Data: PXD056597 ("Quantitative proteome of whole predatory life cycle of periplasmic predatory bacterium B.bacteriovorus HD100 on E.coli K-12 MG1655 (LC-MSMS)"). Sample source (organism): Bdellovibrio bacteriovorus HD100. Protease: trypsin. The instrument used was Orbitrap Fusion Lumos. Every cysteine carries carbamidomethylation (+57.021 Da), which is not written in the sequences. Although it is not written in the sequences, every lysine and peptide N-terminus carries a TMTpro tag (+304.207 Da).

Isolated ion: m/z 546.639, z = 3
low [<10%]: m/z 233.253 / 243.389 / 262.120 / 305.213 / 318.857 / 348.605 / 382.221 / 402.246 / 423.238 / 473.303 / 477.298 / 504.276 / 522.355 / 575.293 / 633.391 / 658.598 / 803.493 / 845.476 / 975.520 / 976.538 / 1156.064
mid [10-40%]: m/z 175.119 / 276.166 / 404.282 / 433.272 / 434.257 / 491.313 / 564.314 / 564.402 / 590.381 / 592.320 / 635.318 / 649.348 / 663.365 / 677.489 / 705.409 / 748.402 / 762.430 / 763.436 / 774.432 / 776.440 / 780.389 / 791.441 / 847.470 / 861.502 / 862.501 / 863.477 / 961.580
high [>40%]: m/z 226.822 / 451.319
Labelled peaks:
ion	m/z
y1 +R	175.119
y2 +T	276.166
y4 +LD	504.276
y5 +M	635.318
y6 +I	748.402
y7 +V	847.470
y8 +Q	975.520
b1 +Q	433.272
b2 +M	564.314
b4 +VQ	791.441
cleaved tag	305.213
Proposed peptides:
#1 QMVQVIMLDTR [confident]
Chemical formula: C64[13C]7H125N17[15N]2O20S2 | Monoisotopic mass: 1636.8965 Da | Share of listed intensity explained: 23% | Bonds covered: 9 of 10 | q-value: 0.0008 | Precursor neutral mass: 1636.895 Da | Residues whose order the peaks leave open: L8-D9